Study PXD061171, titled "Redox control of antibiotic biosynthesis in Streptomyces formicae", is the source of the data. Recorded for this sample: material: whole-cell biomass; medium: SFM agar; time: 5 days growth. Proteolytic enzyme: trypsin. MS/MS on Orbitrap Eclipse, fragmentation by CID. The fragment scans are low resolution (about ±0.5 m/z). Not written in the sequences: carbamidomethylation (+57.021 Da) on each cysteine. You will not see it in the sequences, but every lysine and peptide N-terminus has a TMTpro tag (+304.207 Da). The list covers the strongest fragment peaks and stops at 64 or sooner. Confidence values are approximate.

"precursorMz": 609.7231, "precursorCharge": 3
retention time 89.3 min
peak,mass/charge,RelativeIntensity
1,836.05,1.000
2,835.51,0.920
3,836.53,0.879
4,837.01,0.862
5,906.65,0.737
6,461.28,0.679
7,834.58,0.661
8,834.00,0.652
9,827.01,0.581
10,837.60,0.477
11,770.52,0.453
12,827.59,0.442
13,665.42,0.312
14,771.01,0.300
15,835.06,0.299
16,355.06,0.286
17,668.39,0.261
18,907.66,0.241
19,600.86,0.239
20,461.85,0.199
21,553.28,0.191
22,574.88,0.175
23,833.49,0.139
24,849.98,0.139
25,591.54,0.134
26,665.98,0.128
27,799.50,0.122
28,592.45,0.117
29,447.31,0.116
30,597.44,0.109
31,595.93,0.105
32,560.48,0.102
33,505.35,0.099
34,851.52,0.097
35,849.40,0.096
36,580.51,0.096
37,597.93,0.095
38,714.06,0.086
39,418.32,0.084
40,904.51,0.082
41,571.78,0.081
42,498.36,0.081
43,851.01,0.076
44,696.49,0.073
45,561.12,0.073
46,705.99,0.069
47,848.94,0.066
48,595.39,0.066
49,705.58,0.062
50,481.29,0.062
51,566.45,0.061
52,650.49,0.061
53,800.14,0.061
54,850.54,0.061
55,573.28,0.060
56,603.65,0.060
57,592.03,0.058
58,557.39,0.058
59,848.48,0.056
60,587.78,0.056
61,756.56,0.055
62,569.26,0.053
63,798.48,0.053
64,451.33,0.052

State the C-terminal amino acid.
Arginine (R).

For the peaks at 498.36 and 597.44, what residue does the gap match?
Gap 99.08: valine (V), residue mass 99.07.

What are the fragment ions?
ion	m/z
y9+++	355.06
b1	418.32
b5++	461.28
y4-NH3	481.29
y4	498.36
b2	505.35
b7++	566.45
y10++	580.51
y5	597.44
b9++	665.42
b3	668.39
y6	696.49
b10++	714.06
b11++	770.52
b12++	827.01
b5-NH3	904.51
y8	906.65
y8 isotope	907.66

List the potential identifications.
LSYPRPLVVPILR
Posterior probability: 99%

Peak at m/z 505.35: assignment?
The ion b2 gives the peak at m/z 505.35; it corresponds to the first 2 residues (LS), charge 1+.